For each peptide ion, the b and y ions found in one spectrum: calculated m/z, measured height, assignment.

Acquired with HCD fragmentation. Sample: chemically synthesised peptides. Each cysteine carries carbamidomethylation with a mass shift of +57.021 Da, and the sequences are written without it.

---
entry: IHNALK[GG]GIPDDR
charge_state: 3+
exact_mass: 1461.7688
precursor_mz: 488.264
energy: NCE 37
MZ: [175.119, 251.150, 251.616, 290.146, 308.158, 365.193, 396.230, 405.173, 424.741, 436.230, 502.226, 514.280, 549.314, 587.322, 615.310, 672.331, 791.452, 848.474, 914.469]
relInt: [330, 420, 190, 920, 10, 170, 10, 150, 10, 330, 1000, 10, 200, 40, 90, 310, 40, 50, 40]
ion: ["y1", "b2", "y4^2", "y2", "y5^2", "b3", "b6^2", "y3", "b7^2", "b4", "y4", "y8^2", "b5", "b10^2", "y5", "y6", "b6", "b7", "y7"]

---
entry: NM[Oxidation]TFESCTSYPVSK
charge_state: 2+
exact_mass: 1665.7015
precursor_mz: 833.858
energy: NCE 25
MZ: [147.113, 234.145, 262.086, 333.213, 363.133, 430.266, 510.202, 593.329, 639.244, 652.795, 680.361, 703.319, 726.276, 776.837, 781.409, 886.307, 941.440, 987.355, 1028.472, 1074.387, 1157.514, 1237.450, 1304.583, 1405.630, 1433.571]
relInt: [40, 200, 630, 40, 180, 1000, 60, 130, 110, 10, 120, 20, 30, 40, 130, 10, 180, 20, 490, 20, 470, 60, 360, 500, 20]
ion: ["y1", "y2", "b2", "y3", "b3", "y4", "b4", "y5", "b5", "y11^2", "y6", "y12^2", "b6", "y13^2", "y7", "b7", "y8", "b8", "y9", "b9", "y10", "b10", "y11", "y12", "b12"]

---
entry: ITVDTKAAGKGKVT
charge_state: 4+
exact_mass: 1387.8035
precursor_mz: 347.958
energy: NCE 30
MZ: [120.066, 197.127, 215.139, 219.134, 266.676, 287.184, 295.187, 320.866, 329.194, 330.706, 348.201, 359.208, 366.224, 392.231, 404.250, 425.914, 429.240, 430.272, 480.795, 532.345, 538.309, 587.843, 589.367, 660.404, 731.441, 857.473, 859.536, 960.584]
relInt: [690, 60, 200, 270, 30, 20, 100, 210, 30, 110, 40, 50, 270, 110, 330, 20, 350, 580, 640, 60, 1000, 270, 330, 430, 710, 110, 110, 20]
ion: ["y1", "y6^3", "b2", "y2", "y5^2", "y9^3", "y6^2", "y10^3", "b10^3", "y7^2", "b11^3", "y11^3", "y8^2", "y12^3", "y4", "y13^3", "b9^2", "y9^2", "y10^2", "y5", "y11^2", "y12^2", "y6", "y7", "y8", "b9", "y9", "y10"]

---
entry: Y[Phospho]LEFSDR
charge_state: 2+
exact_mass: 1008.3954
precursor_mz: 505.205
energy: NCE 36
MZ: [175.119, 290.146, 357.121, 377.178, 486.164, 524.246, 653.289, 766.373]
relInt: [590, 70, 220, 360, 20, 790, 1000, 160]
ion: ["y1", "y2", "b2", "y3", "b3", "y4", "y5", "y6"]